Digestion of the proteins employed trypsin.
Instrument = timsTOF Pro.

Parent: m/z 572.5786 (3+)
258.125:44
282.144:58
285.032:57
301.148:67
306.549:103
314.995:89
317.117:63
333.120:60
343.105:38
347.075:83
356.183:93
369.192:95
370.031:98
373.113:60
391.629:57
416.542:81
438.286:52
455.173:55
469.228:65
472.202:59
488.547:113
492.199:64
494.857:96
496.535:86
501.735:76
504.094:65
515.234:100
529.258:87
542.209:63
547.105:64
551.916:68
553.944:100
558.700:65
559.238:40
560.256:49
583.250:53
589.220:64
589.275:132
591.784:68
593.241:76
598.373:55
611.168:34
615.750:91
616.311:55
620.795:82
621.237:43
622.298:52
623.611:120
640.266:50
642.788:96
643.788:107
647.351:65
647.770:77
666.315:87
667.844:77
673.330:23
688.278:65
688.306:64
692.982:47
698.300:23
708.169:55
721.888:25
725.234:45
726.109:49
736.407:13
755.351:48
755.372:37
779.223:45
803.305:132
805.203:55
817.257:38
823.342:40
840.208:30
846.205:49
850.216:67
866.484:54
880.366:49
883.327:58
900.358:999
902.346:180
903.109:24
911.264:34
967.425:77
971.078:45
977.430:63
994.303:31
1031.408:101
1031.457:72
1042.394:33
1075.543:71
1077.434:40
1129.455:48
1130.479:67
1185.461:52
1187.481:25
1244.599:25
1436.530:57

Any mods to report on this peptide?
Yep: carbamidomethylation on C14.

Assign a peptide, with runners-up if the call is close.
VNSMVGPMPDESHC(+57.02)R
Reliability: high

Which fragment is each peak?
472.202 y3, 559.238 y4, 688.278 y5, 803.305 y6, 900.358 y7, 1031.408 y8, 1185.461 y10, 593.241 y10++, 301.148 b3, 455.173 y3-NH3, 542.209 y4-NH3, 883.327 y7-NH3, 333.120 internal-NSM

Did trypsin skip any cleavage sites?
Zero.

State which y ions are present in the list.
y3, y4, y5, y6, y7, y8 and y10.

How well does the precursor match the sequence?
A theoretical m/z of 572.5815 puts the error at -5.0 ppm.

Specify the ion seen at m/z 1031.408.
That peak, m/z 1031.408, is y8: the last 8 residues (MPDESHCR), charge 1+.